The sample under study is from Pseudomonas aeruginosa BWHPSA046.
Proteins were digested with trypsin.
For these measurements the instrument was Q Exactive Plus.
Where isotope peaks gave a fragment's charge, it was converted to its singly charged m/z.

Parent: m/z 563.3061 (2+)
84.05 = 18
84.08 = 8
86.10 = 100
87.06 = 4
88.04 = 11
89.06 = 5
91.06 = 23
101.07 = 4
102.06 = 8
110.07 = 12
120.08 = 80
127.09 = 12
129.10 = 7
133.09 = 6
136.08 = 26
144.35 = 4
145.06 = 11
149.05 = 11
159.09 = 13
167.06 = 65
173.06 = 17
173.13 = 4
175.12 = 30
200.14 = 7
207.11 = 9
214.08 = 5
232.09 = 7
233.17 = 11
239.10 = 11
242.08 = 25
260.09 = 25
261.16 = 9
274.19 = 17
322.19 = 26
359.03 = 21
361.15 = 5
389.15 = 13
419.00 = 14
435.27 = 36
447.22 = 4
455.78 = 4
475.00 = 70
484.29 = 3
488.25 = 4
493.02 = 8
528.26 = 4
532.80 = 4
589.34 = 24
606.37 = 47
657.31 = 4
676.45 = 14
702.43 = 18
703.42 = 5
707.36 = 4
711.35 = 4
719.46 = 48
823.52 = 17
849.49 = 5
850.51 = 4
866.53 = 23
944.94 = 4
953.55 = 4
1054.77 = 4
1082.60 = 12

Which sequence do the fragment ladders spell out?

Precursor neutral mass is 1124.598 Da (m/z 563.3061, charge state 2+).

y series read C-terminus first; origin at water plus a proton (19.018):
y1 175.12: +156.10 = R
y2 322.19: +147.07 = F
y3 435.27: +113.08 = L/I
y4 606.37: +171.10 = K(+43.01)
y5 719.46: +113.09 = L/I
y6 866.53: +147.07 = F
y7 953.55: +87.02 = S
Going from the last y ion to the whole peptide (MH+): 172.05 = a mass that would fit D + G

b series, read from the N-terminus, beginning at a proton (1.007):
b2 173.06: +172.05 = a mass that would fit D + G
b3 260.09: +87.03 = S

Result: [gap 172.05]SFLK[+43.0058]LFR, incomplete where a mass is shown. L is written for L/I.

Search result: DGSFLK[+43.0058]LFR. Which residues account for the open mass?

The gap of 172.05 is DG, calculated 172.048.
Calculated mass 1124.598 Da; observed 1124.598 Da.

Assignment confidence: very likely
Assignments: 86.10 (immonium L/I), 88.04 (a1), 120.08 (immonium F), 145.06 (a2), 173.06 (b2), 175.12 (y1), 232.09 (a3), 233.17 (internal FL-28), 242.08 (b3-18), 260.09 (b3), 261.16 (internal FL), 322.19 (y2), 389.15 (b4-18), 435.27 (y3), 589.34 (y4-17), 606.37 (y4), 702.43 (y5-17), 719.46 (y5), 849.49 (y6-17), 866.53 (y6), 953.55 (y7)